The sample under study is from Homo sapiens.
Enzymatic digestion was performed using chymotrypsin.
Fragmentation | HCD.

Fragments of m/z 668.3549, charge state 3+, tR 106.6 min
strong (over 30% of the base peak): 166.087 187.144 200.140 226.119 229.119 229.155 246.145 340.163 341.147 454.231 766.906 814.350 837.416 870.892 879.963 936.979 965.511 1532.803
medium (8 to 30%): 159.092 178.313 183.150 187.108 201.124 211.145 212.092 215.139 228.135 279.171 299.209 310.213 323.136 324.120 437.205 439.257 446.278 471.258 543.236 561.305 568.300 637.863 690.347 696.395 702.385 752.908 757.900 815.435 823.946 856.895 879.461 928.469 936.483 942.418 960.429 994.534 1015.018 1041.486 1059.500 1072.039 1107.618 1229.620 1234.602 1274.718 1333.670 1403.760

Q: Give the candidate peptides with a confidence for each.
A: AKVFDEFKPLVEEPQNL 0.99

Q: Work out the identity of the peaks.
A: 246.145 -> y2 +NL, 471.258 -> y4 +PQ, 200.140 -> b2 +AK, 299.209 -> b3 +V, 446.278 -> b4 +F, 561.305 -> b5 +D, 690.347 -> b6 +E, 837.416 -> b7 +F, 965.511 -> b8 +K, 1274.718 -> b11 +PLV, 637.863 -> b11²⁺, 1403.760 -> b12 +E, 702.385 -> b12²⁺, 1532.803 -> b13 +E, 766.906 -> b13²⁺, 815.435 -> b14²⁺ +P, 879.461 -> b15²⁺ +Q, 936.483 -> b16²⁺ +N, 228.135 -> y2-H2O, 229.119 -> y2-NH3, 454.231 -> y4-NH3, 757.900 -> b13-H2O²⁺, 310.213 -> int(PLV), 340.163 -> int(PQN), 439.257 -> int(PLVE), 568.300 -> int(PLVEE), 879.963 -> b15²⁺ 13C

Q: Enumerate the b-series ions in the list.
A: b2, b3, b4, b5, b6, b7, b8, b11, b12, b13, b14, b15 and b16.

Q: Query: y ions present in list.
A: y2 and y4.